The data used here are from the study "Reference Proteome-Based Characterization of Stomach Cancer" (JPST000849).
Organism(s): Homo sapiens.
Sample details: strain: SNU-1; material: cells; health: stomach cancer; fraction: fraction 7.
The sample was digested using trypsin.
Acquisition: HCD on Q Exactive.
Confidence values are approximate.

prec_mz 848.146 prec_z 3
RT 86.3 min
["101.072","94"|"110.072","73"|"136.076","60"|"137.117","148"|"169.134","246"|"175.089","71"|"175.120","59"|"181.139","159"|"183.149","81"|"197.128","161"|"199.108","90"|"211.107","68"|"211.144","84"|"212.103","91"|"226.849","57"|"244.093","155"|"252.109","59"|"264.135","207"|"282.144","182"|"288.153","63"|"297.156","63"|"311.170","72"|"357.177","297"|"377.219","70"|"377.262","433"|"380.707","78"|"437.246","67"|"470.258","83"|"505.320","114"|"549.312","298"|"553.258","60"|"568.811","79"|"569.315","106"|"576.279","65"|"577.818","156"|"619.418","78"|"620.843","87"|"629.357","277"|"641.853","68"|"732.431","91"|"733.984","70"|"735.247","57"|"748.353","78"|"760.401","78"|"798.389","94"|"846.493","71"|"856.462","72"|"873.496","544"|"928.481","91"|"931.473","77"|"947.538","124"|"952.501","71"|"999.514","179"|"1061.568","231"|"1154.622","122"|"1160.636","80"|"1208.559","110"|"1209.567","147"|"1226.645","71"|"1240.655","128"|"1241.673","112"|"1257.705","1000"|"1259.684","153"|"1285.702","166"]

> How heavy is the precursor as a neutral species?
Taking the proton mass 1.00728 off the m/z and then multiplying by 3 gives 2541.416 Da.

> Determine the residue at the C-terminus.
Arginine, R.

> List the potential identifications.
LAIHNPNLPTTLPVNSQNIQPVR(+6)
Reliability: 99%
Also possible: nothing close

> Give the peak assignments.
y1+ +R(+6) (181.139), y3+ +PV (377.262), y4+ +Q (505.320), y6+ +NI (732.431), y8+ +SQ (947.538), y9+ +N (1061.568), y10+ +V (1160.636), y11+ +P (1257.705), y11++ (629.357), b5+ (549.312), b7+ +PN (760.401), b7++ (380.707), b8+ +L (873.496), b8++ (437.246), b12+ (1285.702), y11-NH3+ (1240.655), y11-NH3++ (620.843), b8-NH3+ (856.462), b11-H2O+ (1154.622), b11-H2O++ (577.818), internal-PV-CO (169.134), internal-LP-CO (183.149), internal-PV (197.128), internal-PT (199.108), internal-LP (211.144), internal-NP (212.103), internal-HN (252.109), internal-PVN (311.170), Q immonium (101.072), H immonium (110.072)

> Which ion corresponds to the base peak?
The annotation at m/z 1257.705 is y11+, which stands for the last 11 residues (PVNSQNIQPVR), charge 1+.

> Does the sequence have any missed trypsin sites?
No, none.

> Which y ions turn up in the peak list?
y1, y3, y4, y6, y8, y9, y10 and y11.